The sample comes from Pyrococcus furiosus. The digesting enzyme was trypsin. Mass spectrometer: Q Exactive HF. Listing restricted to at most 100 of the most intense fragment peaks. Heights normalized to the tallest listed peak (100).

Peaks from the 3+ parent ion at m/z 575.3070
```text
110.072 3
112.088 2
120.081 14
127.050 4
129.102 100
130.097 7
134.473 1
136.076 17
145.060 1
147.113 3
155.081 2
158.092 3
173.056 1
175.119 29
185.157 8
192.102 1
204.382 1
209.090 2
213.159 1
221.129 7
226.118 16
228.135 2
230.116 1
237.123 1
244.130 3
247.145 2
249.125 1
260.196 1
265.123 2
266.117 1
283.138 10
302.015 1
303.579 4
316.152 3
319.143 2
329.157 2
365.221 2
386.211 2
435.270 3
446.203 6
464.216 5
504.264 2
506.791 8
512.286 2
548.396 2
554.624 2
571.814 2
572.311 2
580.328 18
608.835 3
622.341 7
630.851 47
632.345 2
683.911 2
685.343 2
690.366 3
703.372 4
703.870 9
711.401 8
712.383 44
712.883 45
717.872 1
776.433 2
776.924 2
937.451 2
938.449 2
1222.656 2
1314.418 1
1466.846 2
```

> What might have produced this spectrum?
1. GDKYTFGNIHRFIR	99%

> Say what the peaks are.
| m/z | ion |
|---|---|
| 110.072 | immonium H |
| 112.088 | immonium R-17 |
| 120.081 | immonium F |
| 136.076 | immonium Y |
| 145.060 | a2 |
| 158.092 | y1-17 |
| 173.056 | b2 |
| 175.119 | y1 |
| 221.129 | internal TF-28 |
| 228.135 | internal NI |
| 244.130 | internal DK |
| 249.125 | internal TF |
| 283.138 | b5(2+) |
| 435.270 | y3 |
| 446.203 | b4-18 |
| 464.216 | b4 |
| 506.791 | y8(2+) |
| 571.814 | y9-17(2+) |
| 572.311 | y9-17(2+) iso1 |
| 580.328 | y9(2+) |
| 622.341 | y10-17(2+) |
| 630.851 | y10(2+) |
| 703.372 | y11-18(2+) |
| 703.870 | y11-17(2+) |
| 711.401 | y5-17 |
| 712.383 | y11(2+) |
| 712.883 | y11(2+) iso1 |
| 776.433 | y12(2+) |

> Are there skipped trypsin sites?
The chain stayed uncut after K3 and R11, which makes 2.